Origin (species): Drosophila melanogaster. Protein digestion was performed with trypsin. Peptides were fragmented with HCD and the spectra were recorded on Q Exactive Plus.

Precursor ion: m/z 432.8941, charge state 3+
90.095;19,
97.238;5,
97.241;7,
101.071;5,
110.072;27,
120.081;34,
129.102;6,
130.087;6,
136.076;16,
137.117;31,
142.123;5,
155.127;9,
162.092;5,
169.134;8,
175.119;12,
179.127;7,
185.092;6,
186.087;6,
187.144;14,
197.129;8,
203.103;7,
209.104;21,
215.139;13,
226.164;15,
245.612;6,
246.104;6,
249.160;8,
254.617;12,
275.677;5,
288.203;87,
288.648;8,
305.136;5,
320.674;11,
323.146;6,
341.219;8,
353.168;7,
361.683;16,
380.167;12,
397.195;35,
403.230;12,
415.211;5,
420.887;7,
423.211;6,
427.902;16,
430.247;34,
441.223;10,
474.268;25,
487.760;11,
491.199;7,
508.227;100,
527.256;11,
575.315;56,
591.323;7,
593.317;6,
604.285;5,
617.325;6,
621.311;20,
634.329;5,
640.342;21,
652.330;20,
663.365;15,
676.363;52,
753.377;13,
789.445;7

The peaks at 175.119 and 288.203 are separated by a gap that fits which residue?
Taking the difference yields 113.084, in agreement with leucine or isoleucine (L/I), residue mass 113.084.

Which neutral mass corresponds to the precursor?
1295.660 Da. Working: subtract the proton mass 1.00728 from the m/z, then multiply by 3.

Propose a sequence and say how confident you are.
HANGQITTADLR, 99%

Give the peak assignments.
101.071 = Q immonium; 110.072 = H immonium; 175.119 = y1; 185.092 = internal TT-H2O; 186.087 = internal AN; 187.144 = internal IT-CO; 197.129 = internal IT-H2O; 203.103 = internal TT; 209.104 = b2; 215.139 = internal IT; 245.612 = b5-H2O 2+; 246.104 = b5-NH3 2+; 254.617 = b5 2+; 288.203 = y2; 305.136 = b3-H2O; 323.146 = b3; 353.168 = b7-NH3 2+; 361.683 = b7 2+; 380.167 = b4; 403.230 = y3; 474.268 = y4; 491.199 = b5-NH3; 508.227 = b5; 575.315 = y5; 593.317 = a6; 604.285 = b6-NH3; 621.311 = b6; 676.363 = y6; 789.445 = y7

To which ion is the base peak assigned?
It is b5 at m/z 508.227: the first 5 residues (HANGQ), charge 1+.